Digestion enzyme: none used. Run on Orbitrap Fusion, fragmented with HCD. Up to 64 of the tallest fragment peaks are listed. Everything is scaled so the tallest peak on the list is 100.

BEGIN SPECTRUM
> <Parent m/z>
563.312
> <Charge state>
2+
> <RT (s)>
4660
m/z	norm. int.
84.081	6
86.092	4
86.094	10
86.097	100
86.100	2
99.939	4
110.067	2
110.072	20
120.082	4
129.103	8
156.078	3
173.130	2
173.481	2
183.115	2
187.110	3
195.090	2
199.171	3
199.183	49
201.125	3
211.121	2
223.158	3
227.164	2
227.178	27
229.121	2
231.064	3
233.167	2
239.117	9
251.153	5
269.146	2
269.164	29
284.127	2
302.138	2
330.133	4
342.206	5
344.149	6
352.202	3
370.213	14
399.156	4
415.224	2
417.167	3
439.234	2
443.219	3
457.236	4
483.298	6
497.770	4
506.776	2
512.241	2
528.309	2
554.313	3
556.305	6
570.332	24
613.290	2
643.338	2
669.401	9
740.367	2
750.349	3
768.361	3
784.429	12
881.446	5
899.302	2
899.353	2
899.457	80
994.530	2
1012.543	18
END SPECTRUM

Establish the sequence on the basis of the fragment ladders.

The precursor appears at m/z 563.312 with charge 2+; its neutral mass is 1124.609 Da.

y-ion series, C-terminus onward, starting at 19.018 (water plus a proton):
y2 269.164: +250.146 = possibly H + L/I
y3 370.213: +101.049 = T
y4 483.298: +113.085 = L/I
y5 570.332: +87.034 = S
y6 669.401: +99.069 = V
y7 784.429: +115.028 = D
y8 899.457: +115.028 = D
y9 1012.543: +113.086 = L/I
What is left from the last y ion to MH+: 113.07 = L/I

The b ions, taken from the N-terminus, build up from a proton (1.007):
b2 227.178: +226.171 = possibly L/I + L/I
b3 342.206: +115.028 = D
b4 457.236: +115.030 = D
b5 556.305: +99.069 = V
b6 643.338: +87.033 = S
b(n) 994.530: +351.192 = a stretch that the mass alone does not identify
From the last b ion to the whole peptide (MH+, less water): 113.08 = L/I

The complement of y 269.164 lies 137.07 from b 994.530: H

Assigned peptide ILDDVSLTHL, theoretical mass 1124.608 Da. The masses do not tell L from I, so that choice is not read from the ladders.

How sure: 99%
Assigned peaks:
86.097 immonium L/I
110.072 immonium H
173.130 SL-28 internal
183.115 SL-18 internal
187.110 VS internal
199.183 a2
201.125 SL internal
211.121 TH-28 internal
227.178 b2
229.121 LD internal
231.064 DD internal
239.117 TH internal
251.153 y2-18
269.164 y2
284.127 DVS-18 internal
302.138 DVS internal
330.133 DDV internal
342.206 b3
344.149 LDD internal
352.202 y3-18
370.213 y3
415.224 DVSL internal
417.167 DDVS internal
439.234 SLTH internal
443.219 LDDV internal
457.236 b4
483.298 y4
497.770 b9^2
506.776 y9^2
528.309 a5
554.313 precursor-18^2
556.305 b5
570.332 y5
643.338 b6
669.401 y6
784.429 y7
881.446 y8-18
899.457 y8
994.530 b9
1012.543 y9